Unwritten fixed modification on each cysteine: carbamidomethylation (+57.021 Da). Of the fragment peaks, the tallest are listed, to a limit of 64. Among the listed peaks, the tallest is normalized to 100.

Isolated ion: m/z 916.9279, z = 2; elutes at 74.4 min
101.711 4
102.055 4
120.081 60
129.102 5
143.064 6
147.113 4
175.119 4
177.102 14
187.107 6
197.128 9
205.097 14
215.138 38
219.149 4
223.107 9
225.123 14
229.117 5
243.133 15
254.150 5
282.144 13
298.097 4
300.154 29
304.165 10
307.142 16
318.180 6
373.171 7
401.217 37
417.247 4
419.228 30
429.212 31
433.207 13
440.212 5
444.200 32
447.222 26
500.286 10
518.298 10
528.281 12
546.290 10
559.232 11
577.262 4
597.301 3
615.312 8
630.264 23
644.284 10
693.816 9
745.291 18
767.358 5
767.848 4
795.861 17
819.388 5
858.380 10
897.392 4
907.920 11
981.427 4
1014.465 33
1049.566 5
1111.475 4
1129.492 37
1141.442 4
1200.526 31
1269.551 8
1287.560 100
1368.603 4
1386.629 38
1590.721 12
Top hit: EIGFVSADVGLDADHCK, probability 99%
Calculated mass: 1831.8411 Da; Bond coverage: 14 of 16; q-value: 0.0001; Species: Marchantia polymorpha; Residues whose order the peaks leave open: E1-I2, V9-G10
Annotated peaks: {"a1": 102.055, "imm(F)": 120.081, "y1-H2O": 129.102, "y1": 147.113, "internal GF-CO": 177.102, "internal VS": 187.107, "internal GF": 205.097, "a2": 215.138, "b2-H2O": 225.123, "internal LD": 229.117, "b2": 243.133, "b3-H2O": 282.144, "internal HC": 298.097, "b3": 300.154, "internal GFV": 304.165, "y2": 307.142, "internal IGF": 318.180, "internal VSAD": 373.171, "internal IGFV": 417.247, "a4": 419.228, "b4-H2O": 429.212, "y3": 444.200, "b4": 447.222, "a5": 518.298, "b5-H2O": 528.281, "b5": 546.290, "y4": 559.232, "b6-H2O": 615.312, "y5": 630.264, "y12(2+)": 644.284, "y13(2+)": 693.816, "y6": 745.291, "y14(2+)": 767.358, "y15(2+)": 795.861, "b8": 819.388, "y7": 858.380, "y8-H2O": 897.392, "precursor-H2O(2+)": 907.920, "y9": 1014.465, "y10-H2O": 1111.475, "y10": 1129.492, "y11": 1200.526, "y12-H2O": 1269.551, "y12": 1287.560, "y13": 1386.629, "y15": 1590.721}

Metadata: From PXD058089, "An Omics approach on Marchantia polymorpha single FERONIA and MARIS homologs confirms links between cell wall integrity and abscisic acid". The specimen is from Marchantia polymorpha. Recorded for this sample: run type: fraction series; material: thallus with rhizoids; pooled conditions: Tak-1, Tak-2, Mpfer-1, Mpmri-1; extract: strong cation exchange fractionation; fraction: SCX fraction 7. The peptides result from digestion with trypsin. Recorded with HCD fragmentation (instrument: Q Exactive Plus).